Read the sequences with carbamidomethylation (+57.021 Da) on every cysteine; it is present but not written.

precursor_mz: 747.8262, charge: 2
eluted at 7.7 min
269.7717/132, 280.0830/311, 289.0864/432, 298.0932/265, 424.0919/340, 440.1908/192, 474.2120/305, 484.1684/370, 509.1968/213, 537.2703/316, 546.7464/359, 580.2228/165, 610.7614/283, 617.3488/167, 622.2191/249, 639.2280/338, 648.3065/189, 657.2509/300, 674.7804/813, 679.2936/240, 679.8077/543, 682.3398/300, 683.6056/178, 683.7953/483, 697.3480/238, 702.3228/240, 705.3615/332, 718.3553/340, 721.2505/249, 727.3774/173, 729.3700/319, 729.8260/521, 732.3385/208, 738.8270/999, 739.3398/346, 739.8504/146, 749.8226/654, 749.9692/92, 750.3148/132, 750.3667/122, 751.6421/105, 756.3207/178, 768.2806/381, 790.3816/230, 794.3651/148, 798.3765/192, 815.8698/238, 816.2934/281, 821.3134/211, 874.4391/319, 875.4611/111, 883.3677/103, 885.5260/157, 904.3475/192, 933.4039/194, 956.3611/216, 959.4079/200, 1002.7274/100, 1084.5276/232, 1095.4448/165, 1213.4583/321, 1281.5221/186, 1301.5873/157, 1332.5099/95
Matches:
1. HCADHFLNSEHK, probability 99%
Precursor mass error: -6.1 ppm
Explained intensity: 22%
Bond coverage: 6 of 11
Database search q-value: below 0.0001
Protein: Serine/threonine-protein kinase mTOR (MTOR, P42345)
Protein positions: 605-616
Taxon: Homo sapiens
Neutral mass: 1493.638 Da
Stretches of unproven order: A3-D4, L7-H11
Assigned peaks: 280.0830 b2-H2O; 298.0932 b2; 484.1684 b4; 674.7804 b11^2+; 679.2936 y11^2+; 727.3774 y6; 738.8270 precursor-H2O^2+; 768.2806 b6; 874.4391 y7

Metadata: Sample: Homo sapiens. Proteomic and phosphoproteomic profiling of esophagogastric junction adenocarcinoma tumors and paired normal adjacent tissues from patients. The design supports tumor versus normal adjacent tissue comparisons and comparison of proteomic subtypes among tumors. The enzyme used for digestion was trypsin. The spectra were recorded on autoflex.